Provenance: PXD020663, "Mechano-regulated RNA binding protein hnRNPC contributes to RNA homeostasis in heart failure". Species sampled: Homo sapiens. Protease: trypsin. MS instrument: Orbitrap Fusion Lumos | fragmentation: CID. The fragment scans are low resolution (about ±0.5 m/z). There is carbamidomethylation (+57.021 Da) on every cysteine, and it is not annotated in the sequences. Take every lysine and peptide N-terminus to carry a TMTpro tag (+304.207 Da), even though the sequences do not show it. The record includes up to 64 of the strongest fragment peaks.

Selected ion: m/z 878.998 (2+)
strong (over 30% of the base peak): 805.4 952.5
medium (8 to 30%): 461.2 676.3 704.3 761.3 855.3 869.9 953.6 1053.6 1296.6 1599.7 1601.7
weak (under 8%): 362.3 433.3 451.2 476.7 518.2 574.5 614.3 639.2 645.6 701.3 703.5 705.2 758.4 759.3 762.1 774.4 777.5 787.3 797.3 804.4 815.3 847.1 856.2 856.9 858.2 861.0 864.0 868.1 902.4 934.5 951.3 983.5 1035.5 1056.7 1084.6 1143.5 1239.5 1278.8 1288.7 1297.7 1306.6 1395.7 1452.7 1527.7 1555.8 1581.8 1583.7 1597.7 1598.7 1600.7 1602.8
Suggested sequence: GVGWTPPGSYK (very high, 99%)
Elemental formula: C70[13C]14H127N15[15N]4O21 | Calculated mass: 1755.9805 Da | Explained intensity: 72% | Protein match: Nebulin-related-anchoring protein (NRAP, Q86VF7) | Location: 1664-1674
Peak assignments: 952.5 is y6 | 805.4 is b5 | 704.3 is b4 | 1053.6 is y7 | 869.9 is prec-H2O²⁺ | 1296.6 is y9 | 855.3 is y5 | 953.6 is y6 M+1 | 461.2 is b2 | 676.3 is a4 | 787.3 is b5-H2O | 451.2 is y1 | 758.4 is y4 | 777.5 is a5 | 614.3 is y2 | 362.3 is b1 | 1306.6 is b10 | 701.3 is y3 | 934.5 is y6-H2O | 1239.5 is y8 | 1395.7 is y10 | 476.7 is y6²⁺ | 1297.7 is y9 M+1 | 1143.5 is b9 | 705.2 is b4 M+1 | 1288.7 is b10-H2O | 856.2 is y5 M+1 | 759.3 is y4 M+1 | 902.4 is b6 | 1035.5 is y7-H2O